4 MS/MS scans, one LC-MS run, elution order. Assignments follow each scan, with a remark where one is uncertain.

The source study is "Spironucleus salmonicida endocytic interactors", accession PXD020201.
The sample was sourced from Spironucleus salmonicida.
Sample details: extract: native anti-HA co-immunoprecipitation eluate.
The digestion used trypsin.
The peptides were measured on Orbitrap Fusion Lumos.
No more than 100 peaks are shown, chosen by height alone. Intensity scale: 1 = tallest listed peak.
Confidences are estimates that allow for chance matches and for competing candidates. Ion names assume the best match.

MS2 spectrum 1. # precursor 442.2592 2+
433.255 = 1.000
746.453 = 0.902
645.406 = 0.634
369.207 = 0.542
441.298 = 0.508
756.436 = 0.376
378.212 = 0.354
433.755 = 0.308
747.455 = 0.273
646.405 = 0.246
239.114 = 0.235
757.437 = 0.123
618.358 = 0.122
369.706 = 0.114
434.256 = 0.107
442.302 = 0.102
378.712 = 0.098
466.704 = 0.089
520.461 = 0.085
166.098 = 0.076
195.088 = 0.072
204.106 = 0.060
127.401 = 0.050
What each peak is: y5 = 645.406; y6 +T = 746.453; b2 +HT = 239.114; b6^2 = 369.207; p-H2O^2 = 433.255; b6^2 isotope = 369.706; p-H2O^2 isotope = 433.755; p-H2O^2 2nd isotope = 434.256; y5 isotope = 646.405; y6 isotope = 747.455
ID: HTLTQRK, likely

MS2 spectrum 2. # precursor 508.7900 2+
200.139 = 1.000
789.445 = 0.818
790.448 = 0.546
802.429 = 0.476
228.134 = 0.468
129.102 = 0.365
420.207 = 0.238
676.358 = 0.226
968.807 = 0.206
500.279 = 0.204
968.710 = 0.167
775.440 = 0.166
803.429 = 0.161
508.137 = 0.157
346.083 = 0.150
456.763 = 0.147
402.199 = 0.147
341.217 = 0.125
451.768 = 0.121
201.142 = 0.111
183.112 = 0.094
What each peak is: y4 = 420.207; y6 +QK = 676.358; y7 +I = 789.445; y8^2 +L = 451.768; b2 +NL = 228.134; b3 +I = 341.217; y1-H2O = 129.102; y4-H2O = 402.199; a2 = 200.139; p-NH3^2 = 500.279; a2 isotope = 201.142; y7 isotope = 790.448
ID: NLIQKGSEK, very likely
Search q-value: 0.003 | Protein: Uncharacterized protein (SS50377_11616, V6LUN1) | Residues: 245-253

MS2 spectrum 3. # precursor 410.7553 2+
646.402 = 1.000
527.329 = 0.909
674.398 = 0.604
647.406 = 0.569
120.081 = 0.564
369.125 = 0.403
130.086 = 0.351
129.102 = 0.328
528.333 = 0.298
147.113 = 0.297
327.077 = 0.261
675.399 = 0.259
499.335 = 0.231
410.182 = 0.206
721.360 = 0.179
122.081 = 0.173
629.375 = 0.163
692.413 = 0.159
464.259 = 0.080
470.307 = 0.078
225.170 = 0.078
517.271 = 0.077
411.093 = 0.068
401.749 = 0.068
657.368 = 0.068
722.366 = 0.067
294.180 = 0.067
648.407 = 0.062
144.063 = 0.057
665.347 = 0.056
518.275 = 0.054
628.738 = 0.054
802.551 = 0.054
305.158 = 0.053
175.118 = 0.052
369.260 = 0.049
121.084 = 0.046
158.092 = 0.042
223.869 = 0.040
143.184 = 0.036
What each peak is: y1 +K = 147.113; y2 +F = 294.180; b3 +RLV = 369.260; b4 +T = 470.307; b5 +G = 527.329; b6 +F = 674.398; y1-H2O = 129.102; y1-NH3 = 130.086; b6-NH3 = 657.368; a5 = 499.335; a6 = 646.402; p-H2O^2 = 401.749; imm F = 120.081; imm F isotope = 121.084; b5 isotope = 528.333; a6 isotope = 647.406; a6 2nd isotope = 648.407; b6 isotope = 675.399
ID: RLVTGFK, toss-up

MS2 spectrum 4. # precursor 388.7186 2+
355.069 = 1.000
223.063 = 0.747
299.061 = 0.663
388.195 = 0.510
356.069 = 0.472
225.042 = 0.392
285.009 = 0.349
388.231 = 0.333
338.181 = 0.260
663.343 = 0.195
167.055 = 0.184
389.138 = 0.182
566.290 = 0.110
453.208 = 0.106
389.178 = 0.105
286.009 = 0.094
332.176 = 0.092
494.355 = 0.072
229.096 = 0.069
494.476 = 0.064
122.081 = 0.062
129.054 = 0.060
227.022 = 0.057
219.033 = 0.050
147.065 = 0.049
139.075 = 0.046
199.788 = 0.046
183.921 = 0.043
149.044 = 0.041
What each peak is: nothing assigned
ID: unknown